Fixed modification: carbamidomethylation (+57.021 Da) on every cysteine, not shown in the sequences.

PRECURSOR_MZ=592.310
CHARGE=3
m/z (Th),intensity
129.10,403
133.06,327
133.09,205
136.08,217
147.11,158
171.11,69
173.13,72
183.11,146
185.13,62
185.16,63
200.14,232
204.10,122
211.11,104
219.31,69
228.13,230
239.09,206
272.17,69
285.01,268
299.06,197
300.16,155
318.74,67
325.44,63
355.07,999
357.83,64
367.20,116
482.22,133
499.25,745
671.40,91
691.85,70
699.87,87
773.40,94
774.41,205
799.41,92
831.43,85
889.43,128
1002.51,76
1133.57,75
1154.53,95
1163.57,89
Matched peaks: 133.06 [y(1)] | 200.14 [a(2)] | 204.10 [y(2)] | 211.11 [b(2)-NH3] | 228.13 [b(2)] | 367.20 [internal PPTA] | 482.22 [y(5)-NH3] | 499.25 [y(5)] | 773.40 [b(6)] | 774.41 [y(7)] | 799.41 [y(14)-CH4SO^2] | 831.43 [y(14)^2] | 889.43 [y(8)] | 1002.51 [y(9)]
Putative peptide: LNIREM[Oxidation]IDFKPPTAN
ID confidence: 0.99
PTMs: oxidation on M6 | Chemical formula: C78H127N21O24S | Monoisotopic mass: 1773.9084 Da | Explained intensity: 40% | Bond coverage: 8 of 14 | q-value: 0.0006 | Neutral mass: 1773.908 Da

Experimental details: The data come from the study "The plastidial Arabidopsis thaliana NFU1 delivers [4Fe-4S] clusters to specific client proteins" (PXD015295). The sample analysed here came from Arabidopsis thaliana. Sample details: material: seedlings; time: 14 days; extract: anti-GFP co-immunoprecipitate. Peptides were generated by digestion with trypsin. Analysis was carried out on Q Exactive. Note that fragments of known charge are reported as if singly charged.